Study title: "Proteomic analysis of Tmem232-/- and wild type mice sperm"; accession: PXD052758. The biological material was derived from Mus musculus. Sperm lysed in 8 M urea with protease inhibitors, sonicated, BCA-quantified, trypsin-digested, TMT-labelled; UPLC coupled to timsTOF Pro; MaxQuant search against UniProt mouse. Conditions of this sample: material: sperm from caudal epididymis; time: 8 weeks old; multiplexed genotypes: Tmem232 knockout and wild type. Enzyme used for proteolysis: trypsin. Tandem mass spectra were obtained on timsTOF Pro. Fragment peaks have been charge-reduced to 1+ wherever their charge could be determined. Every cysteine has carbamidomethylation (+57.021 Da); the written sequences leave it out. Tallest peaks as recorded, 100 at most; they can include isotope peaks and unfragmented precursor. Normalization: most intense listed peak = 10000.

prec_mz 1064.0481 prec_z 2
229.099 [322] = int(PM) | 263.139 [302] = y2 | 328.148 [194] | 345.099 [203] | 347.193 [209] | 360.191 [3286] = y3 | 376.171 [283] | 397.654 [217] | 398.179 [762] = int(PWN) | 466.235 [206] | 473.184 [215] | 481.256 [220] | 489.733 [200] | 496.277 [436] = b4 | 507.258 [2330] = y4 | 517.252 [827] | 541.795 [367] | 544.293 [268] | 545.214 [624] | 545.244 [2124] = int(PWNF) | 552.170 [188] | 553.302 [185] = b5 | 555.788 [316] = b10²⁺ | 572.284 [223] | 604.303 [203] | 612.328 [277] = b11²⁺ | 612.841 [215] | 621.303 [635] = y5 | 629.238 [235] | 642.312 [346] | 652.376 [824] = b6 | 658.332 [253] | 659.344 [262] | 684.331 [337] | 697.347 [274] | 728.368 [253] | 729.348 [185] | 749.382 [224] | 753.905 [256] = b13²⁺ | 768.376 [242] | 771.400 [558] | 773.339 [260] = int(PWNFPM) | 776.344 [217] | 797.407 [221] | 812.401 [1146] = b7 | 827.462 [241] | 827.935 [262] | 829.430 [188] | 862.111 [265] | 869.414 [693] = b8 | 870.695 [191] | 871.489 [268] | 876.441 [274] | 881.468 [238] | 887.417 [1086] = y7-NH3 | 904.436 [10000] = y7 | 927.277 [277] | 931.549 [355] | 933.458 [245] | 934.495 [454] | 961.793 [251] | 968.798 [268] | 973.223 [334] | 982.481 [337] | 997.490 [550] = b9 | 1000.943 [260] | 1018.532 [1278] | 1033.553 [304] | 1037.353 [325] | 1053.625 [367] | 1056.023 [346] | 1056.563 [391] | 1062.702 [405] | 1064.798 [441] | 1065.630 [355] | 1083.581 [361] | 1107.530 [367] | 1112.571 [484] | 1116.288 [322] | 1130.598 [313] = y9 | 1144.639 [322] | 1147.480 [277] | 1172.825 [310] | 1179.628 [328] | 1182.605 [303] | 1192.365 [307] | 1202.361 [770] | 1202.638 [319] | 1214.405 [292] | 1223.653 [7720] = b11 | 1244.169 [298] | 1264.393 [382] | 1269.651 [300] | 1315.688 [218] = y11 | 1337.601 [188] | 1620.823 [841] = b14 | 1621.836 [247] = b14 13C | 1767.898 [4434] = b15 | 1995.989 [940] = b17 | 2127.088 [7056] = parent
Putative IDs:
#1 REPIGVCGQIIPWNFPML: 99%
Formula: C98H151N25O24S2
Theoretical neutral mass: 2126.0805 Da
Explained intensity: 67%
Backbone bonds with an ion: 13 of 17
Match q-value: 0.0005
Observed mass: 2126.082 Da
Order not fixed by the main ion series: R1-I4, P12-W13